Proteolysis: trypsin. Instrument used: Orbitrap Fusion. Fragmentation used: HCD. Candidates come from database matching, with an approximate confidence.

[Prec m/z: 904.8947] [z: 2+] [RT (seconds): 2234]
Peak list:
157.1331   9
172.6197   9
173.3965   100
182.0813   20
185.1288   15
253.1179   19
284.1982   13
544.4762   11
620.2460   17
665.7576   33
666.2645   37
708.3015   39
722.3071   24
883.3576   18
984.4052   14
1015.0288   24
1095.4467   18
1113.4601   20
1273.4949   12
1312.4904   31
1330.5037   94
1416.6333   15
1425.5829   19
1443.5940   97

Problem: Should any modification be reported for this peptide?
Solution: The answer is yes: carbamidomethylation on C11.

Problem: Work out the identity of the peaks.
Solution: y1 = 182.0813, y2 = 253.1179, b8 = 883.3576, b9 = 984.4052, b10 = 1113.4601, b11 = 1273.4949, b12 = 1330.5037, b12^2+ = 665.7576, b13 = 1443.5940, b13^2+ = 722.3071, b10-H2O = 1095.4467, b12-H2O = 1312.4904, b13-H2O = 1425.5829, internal AL-CO = 157.1331, internal AL = 185.1288, internal GIL = 284.1982, b12^2+ 13C = 666.2645

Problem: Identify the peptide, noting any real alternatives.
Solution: EALDDMHATEC(cam)GILAY
P(correct): 99%

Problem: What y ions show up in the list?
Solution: y1 and y2.

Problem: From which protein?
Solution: Delta-aminolevulinic acid dehydratase (hemB, A0A0D8FWJ4), residues 178 to 193.

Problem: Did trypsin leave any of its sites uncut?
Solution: The peptide contains none.

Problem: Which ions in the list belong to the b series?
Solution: b8, b9, b10, b11, b12 and b13.